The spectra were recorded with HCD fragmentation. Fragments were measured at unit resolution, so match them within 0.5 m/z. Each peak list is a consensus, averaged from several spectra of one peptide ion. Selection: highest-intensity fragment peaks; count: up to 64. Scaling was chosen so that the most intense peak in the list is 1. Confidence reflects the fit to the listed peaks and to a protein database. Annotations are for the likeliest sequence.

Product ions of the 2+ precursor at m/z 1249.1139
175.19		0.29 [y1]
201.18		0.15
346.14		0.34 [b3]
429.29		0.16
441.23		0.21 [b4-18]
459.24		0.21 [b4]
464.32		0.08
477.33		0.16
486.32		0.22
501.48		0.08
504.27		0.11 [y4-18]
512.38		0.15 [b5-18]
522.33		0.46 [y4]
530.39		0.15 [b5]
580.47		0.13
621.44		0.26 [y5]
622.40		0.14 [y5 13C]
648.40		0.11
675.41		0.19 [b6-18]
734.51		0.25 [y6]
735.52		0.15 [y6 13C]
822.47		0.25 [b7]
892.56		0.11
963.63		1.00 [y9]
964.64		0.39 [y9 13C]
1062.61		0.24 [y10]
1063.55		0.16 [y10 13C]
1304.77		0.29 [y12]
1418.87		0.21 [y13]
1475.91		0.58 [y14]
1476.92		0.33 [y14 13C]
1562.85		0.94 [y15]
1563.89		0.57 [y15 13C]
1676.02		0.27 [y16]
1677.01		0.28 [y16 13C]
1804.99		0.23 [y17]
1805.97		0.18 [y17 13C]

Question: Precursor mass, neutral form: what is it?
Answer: 2496.213 Da, the result of (m/z minus 1.00728) times 2.

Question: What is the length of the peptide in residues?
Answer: 23 residues in total.

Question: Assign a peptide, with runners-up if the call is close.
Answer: TDEIAYEISGNQNVGTALVEAFR - 99%

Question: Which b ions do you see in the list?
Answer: b3, b4, b5 and b7.

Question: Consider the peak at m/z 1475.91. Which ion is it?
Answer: What appears at m/z 1475.91 is y14, namely the last 14 residues (GNQNVGTALVEAFR), charge 1+.

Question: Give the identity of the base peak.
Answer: m/z 963.63 is due to y9, that is, the last 9 residues (GTALVEAFR), charge 1+.

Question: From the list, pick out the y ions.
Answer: y1, y4, y5, y6, y9, y10, y12, y13, y14, y15, y16 and y17.